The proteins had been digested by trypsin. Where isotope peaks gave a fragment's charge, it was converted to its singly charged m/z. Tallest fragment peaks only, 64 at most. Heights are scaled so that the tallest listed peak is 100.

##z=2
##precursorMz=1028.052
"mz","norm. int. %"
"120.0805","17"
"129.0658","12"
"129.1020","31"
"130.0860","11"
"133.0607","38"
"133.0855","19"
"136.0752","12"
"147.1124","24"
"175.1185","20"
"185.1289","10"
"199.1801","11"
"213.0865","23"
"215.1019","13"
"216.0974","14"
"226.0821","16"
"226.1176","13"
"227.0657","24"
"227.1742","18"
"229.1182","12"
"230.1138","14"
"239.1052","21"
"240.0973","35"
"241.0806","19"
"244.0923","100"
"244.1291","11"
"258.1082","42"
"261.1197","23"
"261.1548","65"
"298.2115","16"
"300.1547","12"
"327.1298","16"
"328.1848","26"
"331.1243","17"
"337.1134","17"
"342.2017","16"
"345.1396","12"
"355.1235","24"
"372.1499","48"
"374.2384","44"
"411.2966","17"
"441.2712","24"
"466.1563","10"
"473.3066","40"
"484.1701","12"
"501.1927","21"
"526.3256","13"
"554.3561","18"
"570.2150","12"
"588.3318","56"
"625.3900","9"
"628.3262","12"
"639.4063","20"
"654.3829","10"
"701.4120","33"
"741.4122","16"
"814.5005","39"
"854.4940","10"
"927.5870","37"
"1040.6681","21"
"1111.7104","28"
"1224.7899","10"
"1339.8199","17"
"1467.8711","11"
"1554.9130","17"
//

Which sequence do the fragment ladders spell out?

Precursor (2+) at m/z 1028.052: neutral mass 2054.089 Da.

y series (read from the C-terminus; start 19.018, water plus a proton):
y1 147.1124: +128.0946 = K
y2 261.1548: +114.0424 = N
y3 374.2384: +113.0836 = L/I
y4 473.3066: +99.0682 = V
y5 588.3318: +115.0252 = D
y6 701.4120: +113.0802 = L/I
y7 814.5005: +113.0885 = L/I
y8 927.5870: +113.0865 = L/I
y9 1040.6681: +113.0811 = L/I
y10 1111.7104: +71.0423 = A
y11 1224.7899: +113.0795 = L/I
y12 1339.8199: +115.0300 = D
y? 1467.8711: +128.0512 = perhaps Q, or A + G (order unknown)
y? 1554.9130: +87.0419 = S
The whole peptide (MH+) lies 500.18 above the last y ion, matching unidentified residues

Here is the b series, read from the N-terminus and starting from a proton (1.007):
b2 244.0923: +243.0850 = perhaps D + Q, or E + N, or G + W (order unknown)
b3 372.1499: +128.0576 = Q
b4 501.1927: +129.0428 = E

Result: [243.0850]QES[128.0512]DLALLLLDVLNK, incomplete where a mass is shown. L is written for L/I.

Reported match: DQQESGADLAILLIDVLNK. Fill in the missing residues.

243.0850: DQ, 243.086 by calculation
128.0512: GA, 128.059 by calculation
Its calculated mass is 2054.090 Da, and the precursor gives 2054.089.

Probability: 99%
Annotated peaks:
int GA	129.0658
y1-H2O	129.1020
y1-NH3	130.0860
y1	147.1124
int LA	185.1289
int IL-CO	199.1801
int DV	215.1019
a2	216.0974
b2-H2O	226.0821
b2-NH3	227.0657
int IL	227.1742
int DL	229.1182
int QE-CO	230.1138
int QE-H2O	240.0973
b2	244.0923
y2-NH3	244.1291
int QE	258.1082
y2	261.1548
int LAI	298.2115
int ADL	300.1547
int QES-H2O	327.1298
int IDV	328.1848
int SGAD	331.1243
int LID	342.2017
int QES	345.1396
b3-NH3	355.1235
b3	372.1499
y3	374.2384
int LAIL	411.2966
int LIDV	441.2712
y4	473.3066
b4-NH3	484.1701
b4	501.1927
b5-H2O	570.2150
y5	588.3318
y6	701.4120
y7	814.5005
y8	927.5870
y9	1040.6681
y10	1111.7104
y11	1224.7899
y12	1339.8199
y14	1467.8711
y15	1554.9130